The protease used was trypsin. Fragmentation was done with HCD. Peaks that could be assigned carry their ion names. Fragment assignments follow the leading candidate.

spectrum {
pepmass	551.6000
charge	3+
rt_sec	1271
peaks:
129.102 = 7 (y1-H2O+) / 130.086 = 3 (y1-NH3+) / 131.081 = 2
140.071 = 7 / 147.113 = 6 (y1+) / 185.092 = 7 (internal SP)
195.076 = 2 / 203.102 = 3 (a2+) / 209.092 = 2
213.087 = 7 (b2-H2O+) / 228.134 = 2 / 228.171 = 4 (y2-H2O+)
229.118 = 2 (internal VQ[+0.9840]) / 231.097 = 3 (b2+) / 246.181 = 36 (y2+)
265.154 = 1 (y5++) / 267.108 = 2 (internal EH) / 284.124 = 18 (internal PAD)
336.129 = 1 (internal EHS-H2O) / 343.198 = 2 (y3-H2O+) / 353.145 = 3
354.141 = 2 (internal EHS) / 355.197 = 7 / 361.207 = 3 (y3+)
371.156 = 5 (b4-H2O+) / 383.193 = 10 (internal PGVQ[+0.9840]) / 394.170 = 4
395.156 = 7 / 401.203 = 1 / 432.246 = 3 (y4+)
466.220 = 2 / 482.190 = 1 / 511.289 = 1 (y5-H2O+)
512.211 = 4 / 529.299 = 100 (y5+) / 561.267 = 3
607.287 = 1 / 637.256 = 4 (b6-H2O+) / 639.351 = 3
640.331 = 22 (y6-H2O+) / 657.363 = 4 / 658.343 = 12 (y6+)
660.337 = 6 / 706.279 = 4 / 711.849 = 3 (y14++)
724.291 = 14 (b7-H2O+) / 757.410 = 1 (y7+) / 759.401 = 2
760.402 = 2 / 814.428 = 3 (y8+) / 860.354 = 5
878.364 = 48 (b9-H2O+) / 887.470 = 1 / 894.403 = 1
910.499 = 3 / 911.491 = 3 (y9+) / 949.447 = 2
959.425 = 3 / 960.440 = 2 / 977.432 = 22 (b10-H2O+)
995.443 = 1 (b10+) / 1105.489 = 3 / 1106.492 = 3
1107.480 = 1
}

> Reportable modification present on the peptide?
Yes, modified as follows: deamidation on Q11.

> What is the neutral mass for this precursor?
The value is 1651.778 Da, the product of (m/z − 1.00728) and 3.

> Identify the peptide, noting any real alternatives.
#1 ETGTEHSPGVQ[+0.9840]PADVK (0.85)
#2 ETGTEHSPGVQPADVK picked at isotope +1 (0.05)

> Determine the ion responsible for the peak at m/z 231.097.
m/z 231.097 corresponds to b2+, i.e. the first 2 residues (ET), charge 1+.